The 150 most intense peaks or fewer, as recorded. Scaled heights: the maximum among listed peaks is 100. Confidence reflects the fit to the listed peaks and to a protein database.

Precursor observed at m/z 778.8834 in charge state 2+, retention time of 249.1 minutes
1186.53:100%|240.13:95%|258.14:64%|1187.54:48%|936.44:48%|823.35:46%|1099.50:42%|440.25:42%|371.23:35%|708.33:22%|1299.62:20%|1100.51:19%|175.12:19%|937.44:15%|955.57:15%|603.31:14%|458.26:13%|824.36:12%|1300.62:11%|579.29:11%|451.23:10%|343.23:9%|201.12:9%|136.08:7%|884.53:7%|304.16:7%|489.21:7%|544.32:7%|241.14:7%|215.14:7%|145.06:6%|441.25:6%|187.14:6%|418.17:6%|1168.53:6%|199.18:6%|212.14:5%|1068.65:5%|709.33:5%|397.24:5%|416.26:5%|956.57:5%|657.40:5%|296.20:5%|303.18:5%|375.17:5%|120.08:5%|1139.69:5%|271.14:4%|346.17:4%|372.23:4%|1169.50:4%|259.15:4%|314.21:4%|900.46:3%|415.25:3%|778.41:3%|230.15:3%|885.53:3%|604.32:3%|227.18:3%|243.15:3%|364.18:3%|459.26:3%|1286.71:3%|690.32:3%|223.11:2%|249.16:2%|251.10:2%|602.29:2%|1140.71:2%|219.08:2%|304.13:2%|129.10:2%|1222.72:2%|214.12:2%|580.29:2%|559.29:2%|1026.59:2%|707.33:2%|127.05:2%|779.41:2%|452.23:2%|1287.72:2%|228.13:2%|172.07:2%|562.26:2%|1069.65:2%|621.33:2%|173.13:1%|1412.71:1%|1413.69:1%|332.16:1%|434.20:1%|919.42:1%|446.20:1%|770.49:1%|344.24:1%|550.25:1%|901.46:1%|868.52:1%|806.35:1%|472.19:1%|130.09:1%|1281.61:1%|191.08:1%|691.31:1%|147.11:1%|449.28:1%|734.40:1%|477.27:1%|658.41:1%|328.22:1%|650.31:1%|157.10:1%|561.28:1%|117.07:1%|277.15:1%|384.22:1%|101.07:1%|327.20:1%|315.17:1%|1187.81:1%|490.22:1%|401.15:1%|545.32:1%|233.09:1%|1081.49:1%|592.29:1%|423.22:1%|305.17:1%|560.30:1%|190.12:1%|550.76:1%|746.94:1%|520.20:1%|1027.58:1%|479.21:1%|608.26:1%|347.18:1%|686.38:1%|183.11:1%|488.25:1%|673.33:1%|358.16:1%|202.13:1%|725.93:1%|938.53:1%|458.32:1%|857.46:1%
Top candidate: (+43.01)-TIISYIDEQFER (prob. 99%)
Formula: C69H105N17O24 | Precursor mass error: +0.3 ppm
Identified fragments:
- 101.07: Imm-Q
- 117.07: a1
- 120.08: Imm-F
- 136.08: Imm-Y
- 145.06: b1
- 173.13: int. IS-CO
- 175.12: y1
- 183.11: int. IS-H2O
- 199.18: int. II-CO
- 201.12: int. IS
- 202.13: int. IS+i
- 223.11: int. SY-CO
- 227.18: int. II
- 230.15: a2
- 233.09: int. SY-H2O
- 240.13: b2-H2O
- 241.14: b2-H2O+i
- 249.16: int. YI-CO
- 251.10: int. SY
- 258.14: b2
- 259.15: b2+i
- 277.15: int. YI
- 296.20: int. IIS-H2O
- 304.16: y2
- 305.17: y2+i
- 314.21: int. IIS
- 343.23: a3
- 344.24: a3+i
- 346.17: int. ISY-H2O
- 347.18: int. ISY-H2O+i
- 364.18: int. ISY
- 371.23: b3
- 372.23: b3+i
- 434.20: y3-NH3
- 440.25: b4-H2O
- 441.25: b4-H2O+i
- 451.23: y3
- 452.23: y3+i
- 458.26: b4
- 459.26: b4+i
- 477.27: int. IISY
- 479.21: int. SYID
- 520.20: int. DEQF
- 550.25: y8(2+)
- 550.76: y8(2+)+i
- 561.28: y4-H2O
- 562.26: y4-NH3
- 579.29: y4
- 580.29: y4+i
- 603.31: b5-H2O
- 604.32: b5-H2O+i
- 621.33: b5
- 650.31: y10(2+)
- 690.32: y5-H2O
- 708.33: y5
- 709.33: y5+i
- 734.40: b6
- 823.35: y6
- 824.36: y6+i
- 919.42: y7-NH3
- 936.44: y7
- 937.44: y7+i
- 1081.49: y8-H2O
- 1099.50: y8
- 1100.51: y8+i
- 1168.53: y9-H2O
- 1169.50: y9-NH3
- 1186.53: y9
- 1187.54: y9+i
- 1281.61: y10-H2O
- 1299.62: y10
- 1300.62: y10+i
- 1412.71: y11

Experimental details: Sample origin: Homo sapiens. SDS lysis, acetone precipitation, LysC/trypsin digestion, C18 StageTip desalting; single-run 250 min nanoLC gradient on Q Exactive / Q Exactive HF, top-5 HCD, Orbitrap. Recorded for this sample: material: cell line; strain: 59M. Digestion of the proteins employed trypsin. Fragmentation | HCD.